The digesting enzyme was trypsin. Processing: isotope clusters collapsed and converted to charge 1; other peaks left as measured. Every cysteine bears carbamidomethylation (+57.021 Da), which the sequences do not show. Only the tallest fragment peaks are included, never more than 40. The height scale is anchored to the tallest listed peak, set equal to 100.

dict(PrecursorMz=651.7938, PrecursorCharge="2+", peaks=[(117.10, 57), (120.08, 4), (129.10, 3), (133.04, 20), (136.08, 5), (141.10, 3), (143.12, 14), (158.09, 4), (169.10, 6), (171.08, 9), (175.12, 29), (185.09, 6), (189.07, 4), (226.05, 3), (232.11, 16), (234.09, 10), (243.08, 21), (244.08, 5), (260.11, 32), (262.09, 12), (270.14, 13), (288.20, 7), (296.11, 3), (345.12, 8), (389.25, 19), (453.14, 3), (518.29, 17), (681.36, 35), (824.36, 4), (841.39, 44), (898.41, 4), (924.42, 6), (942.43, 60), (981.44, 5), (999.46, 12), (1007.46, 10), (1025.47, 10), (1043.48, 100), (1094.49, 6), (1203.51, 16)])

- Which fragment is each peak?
  175.12,y1 +R
288.20,y2 +L
389.25,y3 +T
518.29,y4 +E
681.36,y5 +Y
841.39,y6 +C
942.43,y7 +T
1043.48,y8 +T
1203.51,y9 +C
260.11,b2 +VC
158.09,y1-NH3
824.36,y6-NH3
924.42,y7-H2O
1025.47,y8-H2O
232.11,a2
234.09,int. CT-CO
244.08,int. CT-H2O
262.09,int. CT
453.14,int. CYE
133.04,imm(C(cam))
136.08,imm(Y)

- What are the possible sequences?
  VCTTCYETLR
Conf.: 0.99

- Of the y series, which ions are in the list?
  y1, y2, y3, y4, y5, y6, y7, y8 and y9.

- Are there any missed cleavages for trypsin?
  It has none.

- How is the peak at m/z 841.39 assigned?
  m/z: 841.39 | Ion: y6 | Description: the last 6 residues (CYETLR), charge 1+

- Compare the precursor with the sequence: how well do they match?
  m/z calculated: 651.7945. Resulting error: -1.0 ppm.